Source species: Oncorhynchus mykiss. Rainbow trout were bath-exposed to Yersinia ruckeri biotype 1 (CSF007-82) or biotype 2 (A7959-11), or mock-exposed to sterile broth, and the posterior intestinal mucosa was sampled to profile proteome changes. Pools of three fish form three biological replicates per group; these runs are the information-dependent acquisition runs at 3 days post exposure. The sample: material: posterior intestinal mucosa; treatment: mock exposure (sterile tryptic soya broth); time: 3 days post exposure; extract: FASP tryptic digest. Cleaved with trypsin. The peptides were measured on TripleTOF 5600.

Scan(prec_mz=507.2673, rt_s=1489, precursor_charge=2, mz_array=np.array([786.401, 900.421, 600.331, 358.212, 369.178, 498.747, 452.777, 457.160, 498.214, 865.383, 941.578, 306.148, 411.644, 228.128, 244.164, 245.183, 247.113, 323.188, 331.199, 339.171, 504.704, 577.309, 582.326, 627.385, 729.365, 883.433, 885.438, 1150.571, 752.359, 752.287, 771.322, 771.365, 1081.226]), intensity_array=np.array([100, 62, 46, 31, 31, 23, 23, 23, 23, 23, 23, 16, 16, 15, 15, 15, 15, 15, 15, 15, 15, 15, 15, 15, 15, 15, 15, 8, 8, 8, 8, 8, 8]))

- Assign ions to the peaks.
  * 244.164 = y2
* 358.212 = y3
* 498.747 = prec-NH3^2
* 582.326 = y5-H2O
* 600.331 = y5
* 729.365 = y6
* 752.359 = b7-H2O
* 786.401 = y7
* 883.433 = y8-NH3
* 900.421 = y8

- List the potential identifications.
  LNGEEINPK
Est. probability: 99%

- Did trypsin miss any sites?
  Count: 0.

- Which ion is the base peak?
  Ion y7 is the peak at m/z 786.401: the last 7 residues (GEEINPK), charge 1+.